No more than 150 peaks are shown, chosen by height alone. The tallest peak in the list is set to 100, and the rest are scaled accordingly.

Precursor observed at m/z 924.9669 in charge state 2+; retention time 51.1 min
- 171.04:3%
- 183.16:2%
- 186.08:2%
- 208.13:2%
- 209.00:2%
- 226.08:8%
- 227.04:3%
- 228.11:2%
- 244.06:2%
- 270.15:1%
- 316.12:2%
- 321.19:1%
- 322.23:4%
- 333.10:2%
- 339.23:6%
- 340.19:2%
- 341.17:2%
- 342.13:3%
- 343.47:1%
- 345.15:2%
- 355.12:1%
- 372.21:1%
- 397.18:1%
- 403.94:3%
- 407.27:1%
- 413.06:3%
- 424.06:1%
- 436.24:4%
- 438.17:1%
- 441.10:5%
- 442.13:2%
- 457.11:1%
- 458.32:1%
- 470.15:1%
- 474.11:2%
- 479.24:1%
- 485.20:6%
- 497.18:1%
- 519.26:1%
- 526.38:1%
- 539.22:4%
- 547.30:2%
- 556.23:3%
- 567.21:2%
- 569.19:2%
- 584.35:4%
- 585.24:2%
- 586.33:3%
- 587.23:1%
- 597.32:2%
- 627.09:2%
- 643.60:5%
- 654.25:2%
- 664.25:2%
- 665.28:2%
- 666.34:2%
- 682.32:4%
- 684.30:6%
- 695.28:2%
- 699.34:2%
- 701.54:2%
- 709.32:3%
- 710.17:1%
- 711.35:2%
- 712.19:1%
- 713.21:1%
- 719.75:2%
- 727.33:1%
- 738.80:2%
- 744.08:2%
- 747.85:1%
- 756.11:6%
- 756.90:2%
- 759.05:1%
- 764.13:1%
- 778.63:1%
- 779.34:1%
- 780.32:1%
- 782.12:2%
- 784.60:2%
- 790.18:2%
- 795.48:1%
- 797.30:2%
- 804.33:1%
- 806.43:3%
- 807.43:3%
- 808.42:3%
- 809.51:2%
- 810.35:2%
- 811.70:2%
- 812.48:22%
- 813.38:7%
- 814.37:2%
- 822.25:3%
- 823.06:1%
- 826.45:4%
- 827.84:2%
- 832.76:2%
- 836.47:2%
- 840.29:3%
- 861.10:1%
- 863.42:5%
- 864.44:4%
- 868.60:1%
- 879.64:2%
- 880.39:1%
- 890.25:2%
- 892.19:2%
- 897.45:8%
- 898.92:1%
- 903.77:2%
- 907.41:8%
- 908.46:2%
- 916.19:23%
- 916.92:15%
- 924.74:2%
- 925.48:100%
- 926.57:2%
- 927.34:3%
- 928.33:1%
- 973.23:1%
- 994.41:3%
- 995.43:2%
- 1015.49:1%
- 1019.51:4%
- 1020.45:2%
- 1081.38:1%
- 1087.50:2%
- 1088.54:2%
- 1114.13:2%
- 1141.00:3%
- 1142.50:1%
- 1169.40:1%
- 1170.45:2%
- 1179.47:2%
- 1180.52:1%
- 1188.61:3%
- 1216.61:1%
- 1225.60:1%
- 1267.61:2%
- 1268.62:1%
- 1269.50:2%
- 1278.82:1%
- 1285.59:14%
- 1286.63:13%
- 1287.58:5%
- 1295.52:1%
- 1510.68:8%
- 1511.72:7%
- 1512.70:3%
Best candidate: QPLPQPTC(cam)DPEQLGLR
Probability correct: 99%
Elemental formula: C79H129N23O26S | Monoisotopic mass: 1847.9200 Da | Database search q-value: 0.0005 | Protein match: Nebulin-related-anchoring protein (NRAP, Q86VF7) | Protein positions: 1626-1641 | Taxon: Homo sapiens | Order not fixed by the main ion series: Q1-P2, P10-E11, G14-R16
Explained peaks:
- 916.19: precursor-H2O^2+
- 812.48: y7
- 916.92: precursor-NH3^2+
- 1285.59: y11
- 1286.63: y11 isotope
- 226.08: b2
- 1510.68: y13
- 1511.72: y13 isotope
- 813.38: y7 isotope
- 756.11: y13^2+
- 339.23: b3
- 322.23: b3-NH3
- 1019.51: b9-H2O
- 436.24: b4
- 927.34: y8
- 1188.61: y10
- 586.33: y5
- 345.15: y3
- 208.13: b2-H2O
- 547.30: b5-NH3
- 1087.50: y9
- 1267.61: y11-H2O
- 1170.45: y10-H2O
- 458.32: y4
- 928.33: y8 isotope
- 321.19: b3-H2O
- 795.48: y7-NH3
- 1268.62: y11-H2O isotope
- 270.15: y2-H2O

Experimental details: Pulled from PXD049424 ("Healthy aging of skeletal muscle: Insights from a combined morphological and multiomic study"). Taxon: Homo sapiens. Conditions of this sample: material: skeletal muscle biopsy; clinical group: healthy (no neuromuscular disorder); extract: whole tissue protein lysate, tryptic digest. Protein cleavage by trypsin. The spectra come from Orbitrap Fusion Lumos, and fragmentation was by HCD. MS2 resolution: low (0.5 m/z tolerance).